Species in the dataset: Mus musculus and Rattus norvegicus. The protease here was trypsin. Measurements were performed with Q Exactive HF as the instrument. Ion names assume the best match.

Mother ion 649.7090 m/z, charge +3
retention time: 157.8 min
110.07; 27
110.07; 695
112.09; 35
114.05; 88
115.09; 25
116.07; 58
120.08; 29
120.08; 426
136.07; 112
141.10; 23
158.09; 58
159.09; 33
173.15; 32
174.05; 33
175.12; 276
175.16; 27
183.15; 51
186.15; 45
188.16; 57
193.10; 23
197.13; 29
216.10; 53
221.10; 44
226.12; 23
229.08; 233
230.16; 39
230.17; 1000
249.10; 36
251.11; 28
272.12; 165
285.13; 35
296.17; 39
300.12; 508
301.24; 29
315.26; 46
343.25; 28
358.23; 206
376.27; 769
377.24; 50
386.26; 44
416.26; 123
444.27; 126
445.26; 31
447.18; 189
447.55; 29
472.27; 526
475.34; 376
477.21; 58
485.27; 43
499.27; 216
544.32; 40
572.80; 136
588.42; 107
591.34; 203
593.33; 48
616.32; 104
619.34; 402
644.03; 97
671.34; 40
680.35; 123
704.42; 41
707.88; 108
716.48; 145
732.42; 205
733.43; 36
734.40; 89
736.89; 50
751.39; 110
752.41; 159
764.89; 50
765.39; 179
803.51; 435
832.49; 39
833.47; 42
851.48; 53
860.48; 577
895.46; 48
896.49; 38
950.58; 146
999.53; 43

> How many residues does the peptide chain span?
12 residues.

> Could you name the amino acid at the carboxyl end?
K = lysine.

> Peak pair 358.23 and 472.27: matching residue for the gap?
The two peaks differ by 114.04; this matches asparagine (N), residue mass 114.04.

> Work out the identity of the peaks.
mz,ion
376.27,y1
475.34,y2
588.42,y3
716.48,y4
803.51,y5
950.58,y6
544.32,y7++
358.23,b1
472.27,b2
619.34,b3
732.42,b4
860.48,b5
499.27,b6++
572.80,b7++
616.32,b8++
680.35,b9++
736.89,b10++
671.34,b9-H2O++
591.34,a3
704.42,a4
644.03,prec-NH3+++
216.10,internal-SQ
285.13,internal-HF
110.07,immonium H
120.08,immonium F
230.17,cleaved tag

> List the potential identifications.
1) [TMT6plex]-QNFIQHFSQIVK[TMT6plex] | 0.99

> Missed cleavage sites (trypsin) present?
No missed cleavages.